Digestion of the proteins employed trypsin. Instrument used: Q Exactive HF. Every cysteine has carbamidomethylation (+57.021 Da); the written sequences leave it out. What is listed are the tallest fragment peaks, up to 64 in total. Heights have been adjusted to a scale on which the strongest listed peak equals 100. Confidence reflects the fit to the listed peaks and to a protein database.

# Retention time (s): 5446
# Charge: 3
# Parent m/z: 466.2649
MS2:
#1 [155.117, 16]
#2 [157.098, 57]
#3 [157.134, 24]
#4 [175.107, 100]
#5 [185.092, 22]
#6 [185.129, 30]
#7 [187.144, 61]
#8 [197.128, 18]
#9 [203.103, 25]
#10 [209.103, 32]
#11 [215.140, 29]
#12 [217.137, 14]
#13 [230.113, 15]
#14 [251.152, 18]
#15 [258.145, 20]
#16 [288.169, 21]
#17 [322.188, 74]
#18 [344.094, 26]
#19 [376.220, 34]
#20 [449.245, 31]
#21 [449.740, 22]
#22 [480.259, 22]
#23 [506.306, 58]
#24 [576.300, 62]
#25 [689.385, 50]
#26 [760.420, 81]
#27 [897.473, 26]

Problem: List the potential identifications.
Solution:
  TTLALHAIAETQK (confidence 99%)

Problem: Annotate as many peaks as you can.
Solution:
157.134,internal-LA-28
175.107,a2
185.092,b2-18
185.129,internal-LA
187.144,internal-TL-28
197.128,internal-TL-18
203.103,b2
209.103,internal-HA
215.140,internal-TL
230.113,internal-TQ
251.152,internal-LH
258.145,y2-17
322.188,internal-ALH
376.220,y3
449.245,y8^2
576.300,y5
689.385,y6
760.420,y7
897.473,y8

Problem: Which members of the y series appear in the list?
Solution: y3, y5, y6, y7 and y8.

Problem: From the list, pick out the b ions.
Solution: b2.

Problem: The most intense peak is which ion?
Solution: Peak at m/z 175.107, assigned a2: the first 2 residues (TT), charge 1+, minus CO.

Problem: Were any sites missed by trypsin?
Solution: There are none.